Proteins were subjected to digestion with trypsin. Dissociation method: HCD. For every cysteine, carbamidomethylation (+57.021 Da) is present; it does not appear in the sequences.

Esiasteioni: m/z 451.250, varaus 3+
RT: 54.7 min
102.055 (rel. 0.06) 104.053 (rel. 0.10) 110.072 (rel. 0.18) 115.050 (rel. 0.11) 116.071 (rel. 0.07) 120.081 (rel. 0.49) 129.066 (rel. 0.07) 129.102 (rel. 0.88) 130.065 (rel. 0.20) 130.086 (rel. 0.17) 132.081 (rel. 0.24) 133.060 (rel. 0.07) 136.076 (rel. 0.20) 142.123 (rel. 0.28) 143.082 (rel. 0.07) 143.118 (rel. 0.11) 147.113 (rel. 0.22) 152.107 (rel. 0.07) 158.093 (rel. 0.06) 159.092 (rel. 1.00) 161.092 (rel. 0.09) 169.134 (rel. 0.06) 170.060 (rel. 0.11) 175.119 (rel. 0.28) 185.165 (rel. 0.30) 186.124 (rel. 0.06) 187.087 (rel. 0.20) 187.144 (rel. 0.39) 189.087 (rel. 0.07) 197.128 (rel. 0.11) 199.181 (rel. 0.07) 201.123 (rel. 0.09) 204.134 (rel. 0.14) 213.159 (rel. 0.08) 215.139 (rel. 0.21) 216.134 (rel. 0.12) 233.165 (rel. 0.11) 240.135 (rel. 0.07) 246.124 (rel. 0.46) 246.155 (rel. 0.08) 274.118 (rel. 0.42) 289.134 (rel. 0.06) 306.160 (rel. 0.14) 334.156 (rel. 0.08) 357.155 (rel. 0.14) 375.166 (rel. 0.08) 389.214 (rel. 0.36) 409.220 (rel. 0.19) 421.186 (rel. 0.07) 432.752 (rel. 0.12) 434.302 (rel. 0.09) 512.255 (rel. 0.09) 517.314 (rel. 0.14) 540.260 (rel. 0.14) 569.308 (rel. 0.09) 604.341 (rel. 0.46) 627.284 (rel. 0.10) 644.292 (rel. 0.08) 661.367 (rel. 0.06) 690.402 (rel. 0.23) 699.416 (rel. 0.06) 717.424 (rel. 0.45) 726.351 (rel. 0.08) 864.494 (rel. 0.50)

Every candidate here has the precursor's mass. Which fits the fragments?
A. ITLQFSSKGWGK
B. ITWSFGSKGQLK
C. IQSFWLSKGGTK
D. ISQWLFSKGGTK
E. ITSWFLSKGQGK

The answer is E. b and y ions that find a matching peak: 4 for A, 6 for B, 2 for C, 2 for D and 10 for E.

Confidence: almost certain
Labelled peaks: 159.092 (immonium W), 129.102 (y1-H2O), 864.494 (y8), 120.081 (immonium F), 604.341 (y6), 246.124 (int(SW-CO)), 717.424 (y7), 274.118 (int(SW)), 187.144 (a2), 389.214 (y4), 147.113 (y1), 215.139 (b2), 130.086 (y1-NH3), 306.160 (int(WF-CO)), 517.314 (y5), 357.155 (int(TSW-H2O)), 204.134 (y2), 216.134 (int(SK)), 432.752 (y8²⁺), 197.128 (b2-H2O), 569.308 (y10²⁺), 201.123 (int(LS)), 161.092 (int(TS-CO)), 334.156 (int(WF)), 375.166 (int(TSW)), 189.087 (int(TS)), 421.186 (int(SWF)), 186.124 (y2-H2O), 699.416 (y7-H2O)